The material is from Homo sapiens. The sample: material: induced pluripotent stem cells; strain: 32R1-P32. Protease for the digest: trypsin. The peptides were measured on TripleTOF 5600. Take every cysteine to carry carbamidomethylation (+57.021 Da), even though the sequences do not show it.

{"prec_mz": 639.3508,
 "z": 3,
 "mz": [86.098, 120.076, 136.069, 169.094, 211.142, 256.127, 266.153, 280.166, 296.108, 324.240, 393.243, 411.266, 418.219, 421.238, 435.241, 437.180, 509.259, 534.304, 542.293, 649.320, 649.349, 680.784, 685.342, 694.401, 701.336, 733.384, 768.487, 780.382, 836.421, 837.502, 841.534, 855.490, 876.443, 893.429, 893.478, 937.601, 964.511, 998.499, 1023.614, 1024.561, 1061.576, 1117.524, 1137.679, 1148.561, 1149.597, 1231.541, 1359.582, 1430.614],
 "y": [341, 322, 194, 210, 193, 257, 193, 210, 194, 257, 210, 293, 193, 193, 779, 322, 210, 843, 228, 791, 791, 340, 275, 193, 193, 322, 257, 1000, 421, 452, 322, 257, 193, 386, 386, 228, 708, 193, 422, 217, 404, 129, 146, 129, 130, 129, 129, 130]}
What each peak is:
780.382 → y6
534.304 → y4
649.320 → y5
435.241 → y3
964.511 → y8
837.502 → b8-H2O
86.098 → L/I immonium
256.127 → internal-SPA
855.490 → b8
542.293 → b5
876.443 → y7-NH3
1148.561 → y10
Match: FPSLPILSPALMDVPYR
Confidence: 0.99
Elemental formula: C91H142N20O23S | Theoretical neutral mass: 1915.0277 Da | Explained intensity: 39% | Bond coverage: 8 of 16 | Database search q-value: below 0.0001 | Protein: Glycogen debranching enzyme (AGL, P35573) | Residues: 1053-1069 | Protein's organism: Homo sapiens | Observed mass: 1915.031 Da | Residues the ladder does not order: F1-P5, A10-L11, P15-R17